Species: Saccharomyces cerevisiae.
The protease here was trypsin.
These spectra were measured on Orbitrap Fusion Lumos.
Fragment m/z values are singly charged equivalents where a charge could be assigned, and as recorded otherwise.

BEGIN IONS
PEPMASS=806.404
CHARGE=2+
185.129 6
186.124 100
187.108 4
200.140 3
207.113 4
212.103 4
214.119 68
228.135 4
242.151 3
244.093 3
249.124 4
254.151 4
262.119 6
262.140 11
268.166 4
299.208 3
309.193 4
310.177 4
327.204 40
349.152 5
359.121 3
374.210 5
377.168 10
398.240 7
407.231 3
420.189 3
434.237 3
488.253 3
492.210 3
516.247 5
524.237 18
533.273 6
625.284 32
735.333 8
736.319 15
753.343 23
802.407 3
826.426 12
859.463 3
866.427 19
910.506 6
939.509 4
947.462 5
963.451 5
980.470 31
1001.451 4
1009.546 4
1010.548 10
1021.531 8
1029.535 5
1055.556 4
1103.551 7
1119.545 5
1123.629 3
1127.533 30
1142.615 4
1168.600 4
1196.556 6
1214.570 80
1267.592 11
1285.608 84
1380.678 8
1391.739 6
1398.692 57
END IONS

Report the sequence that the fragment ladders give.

A neutral mass of 1610.793 Da follows from the precursor at m/z 806.404 with charge 2+.

y series (read from the C-terminus; start 19.018, water plus a proton):
y2 262.140: +243.122 = perhaps D + K, or R + S (order unknown)
y3 377.168: +115.028 = D
y4 524.237: +147.069 = F
y5 625.284: +101.047 = T
y6 753.343: +128.059 = Q
y7 866.427: +113.084 = L/I
y8 980.470: +114.043 = N
y9 1127.533: +147.063 = F
y10 1214.570: +87.037 = S
y11 1285.608: +71.038 = A
y12 1398.692: +113.084 = L/I
From the final y ion to the full peptide (MH+): 213.11 = perhaps G + R, or N + V (order unknown)

With a proton (1.007) as the starting point, the b ladder from the N-terminus reads:
b2 214.119: +213.112 = perhaps G + R, or N + V (order unknown)
b3 327.204: +113.085 = L/I
b4 398.240: +71.036 = A
b ion 859.463: +461.223 = a gap that this step does not resolve

From these steps alone: [gap 213.112]LASFNLQTFD[gap 243.122]. Read L as L or I.

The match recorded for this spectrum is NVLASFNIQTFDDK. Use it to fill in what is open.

Gap 213.112 -> NV (213.111)
Gap 243.122 -> DK (243.122)
Peptide mass: 1610.794 Da (calculated).

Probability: 0.99
Fragment matches: 262.14 y2 | 377.17 y3 | 524.24 y4 | 625.28 y5 | 753.34 y6 | 866.43 y7 | 980.47 y8 | 1127.53 y9 | 1214.57 y10 | 1285.61 y11 | 1398.69 y12 | 214.12 b2 | 327.20 b3 | 398.24 b4 | 859.46 b8 | 735.33 y6-H2O | 736.32 y6-NH3 | 963.45 y8-NH3 | 1196.56 y10-H2O | 1267.59 y11-H2O | 1380.68 y12-H2O | 309.19 b3-H2O | 310.18 b3-NH3 | 186.12 a2 | 299.21 a3 | 185.13 internal LA | 200.14 internal NI-CO | 228.14 internal NI | 242.15 internal IQ | 249.12 internal TF | 262.12 internal FN | 349.15 internal SFN | 420.19 internal ASFN | 492.21 internal QTFD